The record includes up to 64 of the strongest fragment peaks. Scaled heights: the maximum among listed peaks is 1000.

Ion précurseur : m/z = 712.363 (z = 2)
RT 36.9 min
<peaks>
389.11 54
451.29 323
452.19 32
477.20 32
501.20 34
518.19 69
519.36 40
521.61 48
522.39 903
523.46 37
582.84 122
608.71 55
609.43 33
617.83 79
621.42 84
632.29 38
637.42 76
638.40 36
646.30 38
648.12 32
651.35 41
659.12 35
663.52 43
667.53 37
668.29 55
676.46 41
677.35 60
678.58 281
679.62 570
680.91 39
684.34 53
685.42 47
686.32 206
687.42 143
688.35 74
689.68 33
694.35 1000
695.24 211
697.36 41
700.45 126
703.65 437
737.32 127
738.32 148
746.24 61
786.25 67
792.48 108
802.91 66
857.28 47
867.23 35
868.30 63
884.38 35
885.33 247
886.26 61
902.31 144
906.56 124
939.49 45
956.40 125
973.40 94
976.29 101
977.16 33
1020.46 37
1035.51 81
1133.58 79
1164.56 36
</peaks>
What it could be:
* C[+57.0215]VEENNGVAK[+304.2071] (0.99)
PTMs: carbamidomethylation on C1 and a TMTpro tag on K10
Elemental formula: C52[13C]7H99N15[15N]2O21S
Intensity explained: 46%
Backbone bonds with an ion: 8 of 9
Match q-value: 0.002
Taxon: Homo sapiens
Precursor neutral mass: 1422.711 Da
Residues the ladder does not order: C1-V2
Peak labels: {"y2": 522.39, "precursor-H2O(2+)": 703.65, "y1": 451.29, "y4": 678.58, "b8-NH3": 885.33, "b8": 902.31, "b9-NH3": 956.40, "y6": 906.56, "y8(2+)": 582.84, "y5": 792.48, "b9": 973.40, "y3": 621.42, "y7": 1035.51, "b4": 518.19, "b7-NH3": 786.25, "b6": 746.24, "b8-NH3 iso1": 886.26, "b3": 389.11, "y2 iso1": 523.46, "y8": 1164.56, "b8-H2O": 884.38, "y1 iso1": 452.19}

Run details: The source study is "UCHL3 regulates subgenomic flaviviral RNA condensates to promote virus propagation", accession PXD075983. The biological material was derived from Homo sapiens. Recorded for this sample: strain: HEK293; material: streptavidin pulldown of cell lysate; extract: biotinylated proteins (BASU proximity labelling, streptavidin enrichment); mixed conditions: ZIKV sfRNA-BoxB or control RNA motif, Zika virus or mock infection. Proteins were subjected to digestion with trypsin. Peptides were fragmented with CID and the spectra were recorded on Q Exactive HF. MS2 resolution: low (0.5 m/z tolerance).